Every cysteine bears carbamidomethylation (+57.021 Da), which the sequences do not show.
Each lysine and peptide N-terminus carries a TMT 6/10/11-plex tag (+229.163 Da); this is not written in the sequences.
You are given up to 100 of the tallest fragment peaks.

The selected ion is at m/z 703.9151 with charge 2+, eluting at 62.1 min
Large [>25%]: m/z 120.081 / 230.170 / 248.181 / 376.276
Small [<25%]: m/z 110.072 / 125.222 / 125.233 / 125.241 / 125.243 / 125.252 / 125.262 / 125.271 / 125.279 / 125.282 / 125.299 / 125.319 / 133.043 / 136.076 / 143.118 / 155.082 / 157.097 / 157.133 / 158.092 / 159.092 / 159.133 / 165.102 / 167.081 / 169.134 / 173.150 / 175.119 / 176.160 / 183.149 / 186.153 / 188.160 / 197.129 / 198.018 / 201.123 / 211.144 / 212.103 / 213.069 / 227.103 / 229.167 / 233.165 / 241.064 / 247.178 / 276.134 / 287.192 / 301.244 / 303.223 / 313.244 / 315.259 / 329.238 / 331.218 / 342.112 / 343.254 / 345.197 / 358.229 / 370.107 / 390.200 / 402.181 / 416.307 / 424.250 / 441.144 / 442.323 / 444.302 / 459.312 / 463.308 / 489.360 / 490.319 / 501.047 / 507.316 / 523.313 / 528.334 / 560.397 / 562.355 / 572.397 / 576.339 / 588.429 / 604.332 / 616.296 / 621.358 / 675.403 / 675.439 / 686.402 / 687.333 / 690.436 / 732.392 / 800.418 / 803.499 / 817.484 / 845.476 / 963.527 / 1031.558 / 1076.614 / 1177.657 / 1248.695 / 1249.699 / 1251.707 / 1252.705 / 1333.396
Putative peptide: TLCQIWK, 99%
Molecular formula: C59[13C]8H109N13[15N]2O15S
Theoretical neutral mass: 1405.8157 Da
Mass error: -0.1 ppm
Bond coverage: 6 of 6
Organism: Gadus morhua
Measured neutral mass: 1405.816 Da
Residues the ladder does not order: none
Fragment annotation:
376.276	y1
562.355	y2
675.439	y3
803.499	y4
963.527	y5
1076.614	y6
331.218	b1
444.302	b2
604.332	b3
732.392	b4
845.476	b5
1031.558	b6
303.223	a1
416.307	a2
576.339	a3
817.484	a5
402.181	int. LCQ
133.043	imm(C(cam))
159.092	imm(W)
230.170	cleaved tag

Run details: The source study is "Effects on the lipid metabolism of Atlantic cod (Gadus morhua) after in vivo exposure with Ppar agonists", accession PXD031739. Species of origin: Gadus morhua. Juvenile male Atlantic cod were injected with the Ppar agonists WY-14,643 or GW501516 at low and high dose, or with solvent control. Liver proteomics with TMT 10-plex labelling was used to study effects on lipid metabolism. Conditions of this sample: material: liver. The peptides come from proteins digested with trypsin. Which instrument and fragmentation? Q Exactive and HCD.